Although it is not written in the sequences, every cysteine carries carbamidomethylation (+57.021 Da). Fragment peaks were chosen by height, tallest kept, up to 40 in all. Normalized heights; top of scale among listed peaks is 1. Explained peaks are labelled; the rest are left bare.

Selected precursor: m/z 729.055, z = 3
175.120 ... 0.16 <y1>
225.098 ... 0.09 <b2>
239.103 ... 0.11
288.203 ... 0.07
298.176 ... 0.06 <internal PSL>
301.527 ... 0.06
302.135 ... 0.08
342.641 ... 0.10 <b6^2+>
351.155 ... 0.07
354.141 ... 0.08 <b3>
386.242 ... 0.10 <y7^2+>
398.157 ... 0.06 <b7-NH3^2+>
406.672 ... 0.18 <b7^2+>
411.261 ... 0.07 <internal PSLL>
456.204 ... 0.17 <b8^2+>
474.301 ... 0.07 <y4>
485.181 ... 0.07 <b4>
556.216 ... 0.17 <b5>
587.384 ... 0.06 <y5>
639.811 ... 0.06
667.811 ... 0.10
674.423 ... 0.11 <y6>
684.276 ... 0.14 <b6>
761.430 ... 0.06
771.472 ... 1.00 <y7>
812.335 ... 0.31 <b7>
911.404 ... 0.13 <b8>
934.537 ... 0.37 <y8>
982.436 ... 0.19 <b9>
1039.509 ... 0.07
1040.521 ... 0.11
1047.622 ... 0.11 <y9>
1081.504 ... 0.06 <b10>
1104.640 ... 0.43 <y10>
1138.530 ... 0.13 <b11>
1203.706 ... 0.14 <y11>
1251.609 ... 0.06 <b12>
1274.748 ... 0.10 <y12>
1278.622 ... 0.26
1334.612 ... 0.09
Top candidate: SHEMAQQVAVGLYPSLLVSR
Certainty: 99%
Also possible: none close
PTMs: none
Molecular formula: C96H157N27O29S
Calculated monoisotopic mass: 2184.1361 Da
Cleavages seen: 16 of 19
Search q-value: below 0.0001
Order not shown by the fragments: S1-H2, L17-S19

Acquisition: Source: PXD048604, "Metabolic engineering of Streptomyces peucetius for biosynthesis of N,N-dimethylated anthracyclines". The sample comes from Streptomyces peucetius subsp. caesius. Protease: trypsin. Spectra from Q Exactive HF, fragmentation method HCD.